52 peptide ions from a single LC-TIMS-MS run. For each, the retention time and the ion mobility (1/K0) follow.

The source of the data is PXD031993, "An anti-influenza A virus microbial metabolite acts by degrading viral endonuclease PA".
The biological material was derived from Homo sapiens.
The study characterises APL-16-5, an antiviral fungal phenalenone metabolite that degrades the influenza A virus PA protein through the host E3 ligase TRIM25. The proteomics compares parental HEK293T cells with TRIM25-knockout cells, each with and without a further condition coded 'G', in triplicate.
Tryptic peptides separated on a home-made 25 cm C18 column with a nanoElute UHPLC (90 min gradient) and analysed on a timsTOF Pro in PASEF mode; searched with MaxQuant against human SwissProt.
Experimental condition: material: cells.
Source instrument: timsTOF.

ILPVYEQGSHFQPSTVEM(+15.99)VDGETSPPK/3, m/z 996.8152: 70.3 min, 1/K0 1.041
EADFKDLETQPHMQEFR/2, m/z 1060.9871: 39.5 min, 1/K0 1.205
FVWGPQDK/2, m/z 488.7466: 35.2 min, 1/K0 0.816
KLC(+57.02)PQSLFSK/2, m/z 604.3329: 33.8 min, 1/K0 0.931
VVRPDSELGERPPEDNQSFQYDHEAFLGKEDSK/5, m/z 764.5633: 37.0 min, 1/K0 1.007
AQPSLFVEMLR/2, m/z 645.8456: 71.1 min, 1/K0 0.950
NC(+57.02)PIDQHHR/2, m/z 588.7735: 6.5 min, 1/K0 0.892
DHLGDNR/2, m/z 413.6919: 5.2 min, 1/K0 0.769
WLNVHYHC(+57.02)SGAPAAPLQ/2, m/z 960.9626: 41.9 min, 1/K0 1.136
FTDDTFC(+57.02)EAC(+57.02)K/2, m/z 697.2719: 25.9 min, 1/K0 0.962
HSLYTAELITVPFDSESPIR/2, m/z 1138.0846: 71.8 min, 1/K0 1.277
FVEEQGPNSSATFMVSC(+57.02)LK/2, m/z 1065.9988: 56.5 min, 1/K0 1.205
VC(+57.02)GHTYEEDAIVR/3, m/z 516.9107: 19.3 min, 1/K0 0.790
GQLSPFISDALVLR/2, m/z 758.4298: 77.6 min, 1/K0 1.056
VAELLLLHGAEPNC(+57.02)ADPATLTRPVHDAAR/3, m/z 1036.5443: 51.2 min, 1/K0 1.141
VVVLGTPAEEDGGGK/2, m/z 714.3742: 29.6 min, 1/K0 1.006
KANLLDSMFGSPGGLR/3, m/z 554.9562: 60.7 min, 1/K0 0.827
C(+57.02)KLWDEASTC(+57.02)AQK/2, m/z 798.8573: 23.4 min, 1/K0 1.032
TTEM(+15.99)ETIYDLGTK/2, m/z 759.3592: 36.7 min, 1/K0 1.032
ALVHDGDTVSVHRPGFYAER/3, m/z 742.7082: 24.9 min, 1/K0 0.990
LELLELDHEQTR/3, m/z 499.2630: 44.4 min, 1/K0 0.817
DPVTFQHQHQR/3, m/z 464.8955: 7.8 min, 1/K0 0.772
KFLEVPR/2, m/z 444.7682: 33.6 min, 1/K0 0.822
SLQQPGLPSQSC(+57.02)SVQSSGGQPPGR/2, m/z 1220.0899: 29.5 min, 1/K0 1.269
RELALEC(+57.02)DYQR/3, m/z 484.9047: 21.6 min, 1/K0 0.774
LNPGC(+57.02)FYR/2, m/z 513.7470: 31.5 min, 1/K0 0.833
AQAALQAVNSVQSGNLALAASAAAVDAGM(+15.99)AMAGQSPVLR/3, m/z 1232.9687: 84.8 min, 1/K0 1.257
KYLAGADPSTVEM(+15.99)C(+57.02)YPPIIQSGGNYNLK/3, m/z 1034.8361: 55.9 min, 1/K0 1.075
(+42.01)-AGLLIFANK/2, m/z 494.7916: 62.9 min, 1/K0 0.863
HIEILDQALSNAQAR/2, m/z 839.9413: 47.9 min, 1/K0 1.079
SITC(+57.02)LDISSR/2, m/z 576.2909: 33.9 min, 1/K0 0.896
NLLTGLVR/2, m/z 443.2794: 52.1 min, 1/K0 0.809
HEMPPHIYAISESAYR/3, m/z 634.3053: 34.0 min, 1/K0 0.917
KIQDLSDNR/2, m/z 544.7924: 8.3 min, 1/K0 0.877
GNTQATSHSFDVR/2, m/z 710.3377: 11.9 min, 1/K0 1.022
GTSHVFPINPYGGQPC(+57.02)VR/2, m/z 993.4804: 42.8 min, 1/K0 1.173
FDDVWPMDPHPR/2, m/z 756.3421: 48.3 min, 1/K0 1.037
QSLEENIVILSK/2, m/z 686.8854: 53.3 min, 1/K0 0.987
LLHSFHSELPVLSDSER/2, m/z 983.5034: 44.2 min, 1/K0 1.199
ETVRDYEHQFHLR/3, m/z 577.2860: 30.2 min, 1/K0 0.859
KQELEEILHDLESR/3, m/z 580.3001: 62.5 min, 1/K0 0.863
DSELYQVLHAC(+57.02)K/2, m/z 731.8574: 43.6 min, 1/K0 1.067
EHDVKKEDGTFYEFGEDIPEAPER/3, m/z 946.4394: 44.6 min, 1/K0 0.992
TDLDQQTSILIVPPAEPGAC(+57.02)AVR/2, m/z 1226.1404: 65.5 min, 1/K0 1.297
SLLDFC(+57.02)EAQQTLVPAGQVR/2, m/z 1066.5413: 70.1 min, 1/K0 1.219
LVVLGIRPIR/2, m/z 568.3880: 48.1 min, 1/K0 0.947
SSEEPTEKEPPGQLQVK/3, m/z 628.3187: 17.5 min, 1/K0 0.852
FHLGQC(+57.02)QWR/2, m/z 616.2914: 29.7 min, 1/K0 0.906
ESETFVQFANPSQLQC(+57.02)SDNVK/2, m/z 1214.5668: 56.6 min, 1/K0 1.291
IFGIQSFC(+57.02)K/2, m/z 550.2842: 53.4 min, 1/K0 0.877
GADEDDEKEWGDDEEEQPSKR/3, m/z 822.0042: 12.3 min, 1/K0 0.987
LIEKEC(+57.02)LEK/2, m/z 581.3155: 11.8 min, 1/K0 0.928